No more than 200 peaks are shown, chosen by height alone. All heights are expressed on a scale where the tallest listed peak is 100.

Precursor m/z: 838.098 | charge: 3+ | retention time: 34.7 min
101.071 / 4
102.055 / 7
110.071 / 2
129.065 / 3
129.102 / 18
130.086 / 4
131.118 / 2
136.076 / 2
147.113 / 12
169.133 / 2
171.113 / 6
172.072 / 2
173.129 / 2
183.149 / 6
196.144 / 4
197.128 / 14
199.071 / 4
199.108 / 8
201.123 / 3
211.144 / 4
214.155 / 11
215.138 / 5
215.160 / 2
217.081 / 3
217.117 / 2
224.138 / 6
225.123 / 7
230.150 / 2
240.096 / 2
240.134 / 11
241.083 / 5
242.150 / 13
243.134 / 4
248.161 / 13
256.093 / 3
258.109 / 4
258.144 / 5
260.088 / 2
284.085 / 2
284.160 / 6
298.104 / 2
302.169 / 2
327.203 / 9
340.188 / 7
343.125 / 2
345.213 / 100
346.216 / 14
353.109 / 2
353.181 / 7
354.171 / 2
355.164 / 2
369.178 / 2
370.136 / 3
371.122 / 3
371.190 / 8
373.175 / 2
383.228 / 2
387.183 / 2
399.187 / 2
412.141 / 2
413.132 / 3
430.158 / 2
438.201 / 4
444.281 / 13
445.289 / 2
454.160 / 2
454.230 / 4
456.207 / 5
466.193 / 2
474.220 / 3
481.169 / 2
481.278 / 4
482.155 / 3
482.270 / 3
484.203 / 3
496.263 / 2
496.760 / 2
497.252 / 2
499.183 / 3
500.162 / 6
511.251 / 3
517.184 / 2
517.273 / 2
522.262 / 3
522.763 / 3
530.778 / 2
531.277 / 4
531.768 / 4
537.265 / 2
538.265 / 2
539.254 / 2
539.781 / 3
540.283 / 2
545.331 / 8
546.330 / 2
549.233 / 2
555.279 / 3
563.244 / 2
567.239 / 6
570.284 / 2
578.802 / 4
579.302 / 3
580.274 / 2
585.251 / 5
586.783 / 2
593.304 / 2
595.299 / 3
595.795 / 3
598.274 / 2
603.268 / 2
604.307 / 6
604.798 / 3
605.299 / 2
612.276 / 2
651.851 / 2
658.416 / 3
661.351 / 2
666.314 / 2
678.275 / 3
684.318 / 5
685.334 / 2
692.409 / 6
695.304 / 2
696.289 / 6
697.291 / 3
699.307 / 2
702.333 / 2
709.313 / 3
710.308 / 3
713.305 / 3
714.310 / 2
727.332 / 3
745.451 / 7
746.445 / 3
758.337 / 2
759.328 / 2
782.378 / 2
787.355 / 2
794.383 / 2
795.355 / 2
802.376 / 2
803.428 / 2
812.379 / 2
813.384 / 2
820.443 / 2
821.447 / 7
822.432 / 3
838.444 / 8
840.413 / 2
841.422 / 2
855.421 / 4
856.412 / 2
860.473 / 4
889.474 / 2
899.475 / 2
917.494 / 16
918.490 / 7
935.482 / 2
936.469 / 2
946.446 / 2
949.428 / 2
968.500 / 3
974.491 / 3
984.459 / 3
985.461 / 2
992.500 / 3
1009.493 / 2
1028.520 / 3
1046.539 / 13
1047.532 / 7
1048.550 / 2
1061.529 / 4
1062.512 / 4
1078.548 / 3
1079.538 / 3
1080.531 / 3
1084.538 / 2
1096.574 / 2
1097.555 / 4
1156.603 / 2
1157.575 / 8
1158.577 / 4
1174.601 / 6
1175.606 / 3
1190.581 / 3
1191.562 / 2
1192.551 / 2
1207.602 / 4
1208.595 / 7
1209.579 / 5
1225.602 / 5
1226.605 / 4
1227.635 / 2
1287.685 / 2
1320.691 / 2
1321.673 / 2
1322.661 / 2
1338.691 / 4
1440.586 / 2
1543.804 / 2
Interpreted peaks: 147.113 y1, 248.161 y2, 345.213 y3, 444.281 y4, 545.331 y5, 658.416 y6, 745.451 y7, 860.473 y8, 917.494 y9, 1046.539 y10, 1174.601 y11, 1287.685 y12, 242.150 b2, 371.190 b3, 1096.574 b10, 1225.602 b11, 1338.691 b12, 1084.538 b20++, 129.102 y1-H2O, 130.086 y1-NH3, 230.150 y2-H2O, 327.203 y3-H2O, 899.475 y9-H2O, 1028.520 y10-H2O, 1157.575 y11-NH3, 578.802 y11-H2O++, 224.138 b2-H2O, 225.123 b2-NH3, 353.181 b3-H2O, 354.171 b3-NH3, 481.278 b4-H2O, 821.447 b7-NH3, 935.482 b8-NH3, 992.500 b9-NH3, 496.263 b9-H2O++, 496.760 b9-NH3++, 1078.548 b10-H2O, 1079.538 b10-NH3, 539.781 b10-H2O++, 1207.602 b11-H2O, 1208.595 b11-NH3, 604.307 b11-H2O++, 604.798 b11-NH3++, 1320.691 b12-H2O, 1321.673 b12-NH3, 101.071 a1, 214.155 a2, 169.133 int(VP-CO), 171.113 int(PT-CO), 172.072 int(NG), 173.129 int(SL-CO), 183.149 int(PL-CO), 197.128 int(VP), 199.071 int(SE-H2O), 199.108 int(PT), 201.123 int(SL), 211.144 int(PL), 215.138 int(LT), 217.081 int(SE), 240.096 int(QE-H2O), 240.134 int(EK-H2O), 243.134 int(LE), 258.109 int(QE), 258.144 int(EK), 260.088 int(GDS), 284.160 int(SLT-H2O), 302.169 int(SLT), 340.188 int(PLE), 373.175 int(GDSL), 430.158 int(QEGD), 454.230 int(PLEN), 511.251 int(PLENG), 102.055 Imm-E, 215.160 a2 M+1, 346.216 y3 M+1, 445.289 y4 M+1, 540.283 b10-H2O++ M+1, 546.330 y5 M+1, 579.302 y11-H2O++ M+1, 605.299 b11-NH3++ M+1, 918.490 y9 M+1, 1158.577 y11-NH3 M+1, 1175.606 y11 M+1, 1226.605 b11 M+1
Shortlist:
1. QLEKPLENGSELQEGDSLTVPTK: 99%
PTMs: none
Molecular formula: C107H178N28O41
Monoisotopic mass: 2511.2704 Da
Intensity explained: 63%
Backbone bonds with an ion: 15 of 22
Precursor neutral mass: 2511.272 Da
Stretches of unproven order: Q1-L2, K4-S10

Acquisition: The sample: run type: standard. These are HCD spectra. Material: synthetic peptides.